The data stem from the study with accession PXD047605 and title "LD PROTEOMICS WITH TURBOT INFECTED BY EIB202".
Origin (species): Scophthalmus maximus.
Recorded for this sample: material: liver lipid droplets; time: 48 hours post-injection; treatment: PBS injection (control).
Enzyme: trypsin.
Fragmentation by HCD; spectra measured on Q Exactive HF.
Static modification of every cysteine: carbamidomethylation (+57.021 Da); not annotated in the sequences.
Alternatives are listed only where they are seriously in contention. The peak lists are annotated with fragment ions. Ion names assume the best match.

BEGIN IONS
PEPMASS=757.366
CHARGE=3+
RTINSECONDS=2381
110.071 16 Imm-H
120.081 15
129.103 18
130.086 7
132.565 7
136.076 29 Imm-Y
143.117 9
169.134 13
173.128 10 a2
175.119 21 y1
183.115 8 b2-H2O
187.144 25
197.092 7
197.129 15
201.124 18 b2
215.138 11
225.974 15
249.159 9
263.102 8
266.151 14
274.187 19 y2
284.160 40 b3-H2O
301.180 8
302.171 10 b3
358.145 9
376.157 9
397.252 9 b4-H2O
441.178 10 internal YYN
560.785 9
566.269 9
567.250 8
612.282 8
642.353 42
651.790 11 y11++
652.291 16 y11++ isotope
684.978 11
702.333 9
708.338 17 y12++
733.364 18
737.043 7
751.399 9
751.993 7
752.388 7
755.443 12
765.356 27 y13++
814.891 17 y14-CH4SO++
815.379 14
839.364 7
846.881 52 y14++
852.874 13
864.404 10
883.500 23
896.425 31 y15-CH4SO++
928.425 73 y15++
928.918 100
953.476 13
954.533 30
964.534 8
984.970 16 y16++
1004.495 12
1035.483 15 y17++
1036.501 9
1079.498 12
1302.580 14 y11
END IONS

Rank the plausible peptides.
LSTIYYNLGDHEM(ox)SLNEVR (prob. 0.99)

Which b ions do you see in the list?
b2 and b3.